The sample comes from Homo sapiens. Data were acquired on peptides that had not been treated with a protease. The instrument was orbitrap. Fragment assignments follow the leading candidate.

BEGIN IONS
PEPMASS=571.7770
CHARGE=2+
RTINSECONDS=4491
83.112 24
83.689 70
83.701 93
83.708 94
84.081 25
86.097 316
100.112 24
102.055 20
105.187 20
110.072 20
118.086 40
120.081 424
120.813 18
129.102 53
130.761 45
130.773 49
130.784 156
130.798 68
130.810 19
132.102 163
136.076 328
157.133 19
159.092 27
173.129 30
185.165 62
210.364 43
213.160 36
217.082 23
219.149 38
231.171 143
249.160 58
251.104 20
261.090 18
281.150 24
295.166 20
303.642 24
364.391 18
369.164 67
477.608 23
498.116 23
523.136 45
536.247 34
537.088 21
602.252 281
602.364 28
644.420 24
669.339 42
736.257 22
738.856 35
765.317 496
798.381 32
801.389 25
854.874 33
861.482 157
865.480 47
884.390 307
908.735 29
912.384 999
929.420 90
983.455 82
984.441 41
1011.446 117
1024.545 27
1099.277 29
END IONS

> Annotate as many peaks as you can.
m/z 912.384: b7+
m/z 765.317: b6+
m/z 120.081: imm F
m/z 136.076: imm Y
m/z 86.097: imm L/I
m/z 884.390: a7+
m/z 602.252: b5+
m/z 132.102: y1+
m/z 231.171: y2+
m/z 1011.446: b8+
m/z 983.455: a8+
m/z 213.160: y2-H2O+
m/z 102.055: a1+

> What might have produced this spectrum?
1. ERSNDYFVL 0.95

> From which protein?
TBC1 domain family member 8B (TBC1D8B, Q0IIM8), residues 20 to 28.